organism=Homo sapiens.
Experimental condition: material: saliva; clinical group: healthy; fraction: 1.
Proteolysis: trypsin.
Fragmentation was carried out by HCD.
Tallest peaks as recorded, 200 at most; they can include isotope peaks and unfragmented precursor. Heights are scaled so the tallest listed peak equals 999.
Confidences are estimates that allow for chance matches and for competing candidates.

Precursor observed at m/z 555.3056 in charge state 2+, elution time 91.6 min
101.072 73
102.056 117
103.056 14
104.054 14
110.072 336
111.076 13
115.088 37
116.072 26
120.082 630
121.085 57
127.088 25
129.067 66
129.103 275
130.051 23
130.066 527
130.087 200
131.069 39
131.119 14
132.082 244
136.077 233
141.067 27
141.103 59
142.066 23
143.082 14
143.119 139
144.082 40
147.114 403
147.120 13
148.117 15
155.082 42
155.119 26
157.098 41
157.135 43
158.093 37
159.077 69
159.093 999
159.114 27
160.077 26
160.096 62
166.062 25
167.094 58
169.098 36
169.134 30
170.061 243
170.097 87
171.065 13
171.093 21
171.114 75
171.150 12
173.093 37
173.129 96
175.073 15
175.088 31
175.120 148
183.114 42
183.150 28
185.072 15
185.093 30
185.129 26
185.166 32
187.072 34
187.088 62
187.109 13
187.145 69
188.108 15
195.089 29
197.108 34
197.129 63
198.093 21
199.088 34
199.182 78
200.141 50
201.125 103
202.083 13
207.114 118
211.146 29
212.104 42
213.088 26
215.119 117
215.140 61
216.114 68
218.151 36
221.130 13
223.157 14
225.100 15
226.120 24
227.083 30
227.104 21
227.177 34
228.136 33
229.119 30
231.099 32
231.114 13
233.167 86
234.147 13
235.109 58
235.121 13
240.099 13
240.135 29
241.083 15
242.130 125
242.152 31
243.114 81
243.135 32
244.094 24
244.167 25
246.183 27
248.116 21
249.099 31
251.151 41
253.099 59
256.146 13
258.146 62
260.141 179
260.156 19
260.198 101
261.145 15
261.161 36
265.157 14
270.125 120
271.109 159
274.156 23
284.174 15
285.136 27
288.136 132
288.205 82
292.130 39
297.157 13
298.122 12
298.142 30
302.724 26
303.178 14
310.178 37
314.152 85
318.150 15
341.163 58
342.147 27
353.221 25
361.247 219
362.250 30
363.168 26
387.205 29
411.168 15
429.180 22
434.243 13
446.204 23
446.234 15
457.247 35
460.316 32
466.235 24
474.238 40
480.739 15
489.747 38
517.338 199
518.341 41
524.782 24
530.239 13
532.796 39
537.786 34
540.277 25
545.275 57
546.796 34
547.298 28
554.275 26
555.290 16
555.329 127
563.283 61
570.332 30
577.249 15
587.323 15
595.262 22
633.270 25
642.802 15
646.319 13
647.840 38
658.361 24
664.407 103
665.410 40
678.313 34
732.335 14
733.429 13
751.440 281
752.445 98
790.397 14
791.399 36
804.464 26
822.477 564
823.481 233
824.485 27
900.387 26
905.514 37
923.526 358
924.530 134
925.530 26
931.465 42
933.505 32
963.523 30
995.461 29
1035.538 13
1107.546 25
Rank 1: WTASFGVTIK
Probability correct: 0.99
Mass error: +4.5 ppm
Share of listed intensity explained: 51%
Bonds covered: 9 of 9
Order not shown by the fragments: none
Marked peaks:
- immonium F, 120.082
- immonium F+i, 121.085
- y1-H2O, 129.103
- y1-NH3, 130.087
- int AS-H2O, 141.067
- y1, 147.114
- y1+i, 148.117
- int TA-H2O, 155.082
- int GV, 157.098
- int AS, 159.077
- immonium W, 159.093
- immonium W+i, 160.096
- int TA, 173.093
- int VT-CO, 173.129
- int VT-H2O, 183.114
- int TI-CO, 187.145
- int TI-H2O, 197.129
- int VT, 201.125
- int SF-CO, 207.114
- int TI, 215.140
- int SF, 235.109
- int GVT-H2O, 240.135
- int GVT, 258.146
- a2, 260.141
- y2, 260.198
- a2+i, 261.145
- b2-H2O, 270.125
- b2, 288.136
- int SFG, 292.130
- b3-H2O, 341.163
- y3, 361.247
- y3+i, 362.250
- int ASFG, 363.168
- b4, 446.204
- y4, 460.316
- y5, 517.338
- y5+i, 518.341
- p-NH3^2, 546.796
- p-NH3^2+i, 547.298
- y6, 664.407
- y6+i, 665.410
- y7-H2O, 733.429
- y7, 751.440
- y7+i, 752.445
- y8-H2O, 804.464
- y8, 822.477
- y8+i, 823.481
- y8+2i, 824.485
- y9-H2O, 905.514
- y9, 923.526
- y9+i, 924.530
- y9+2i, 925.530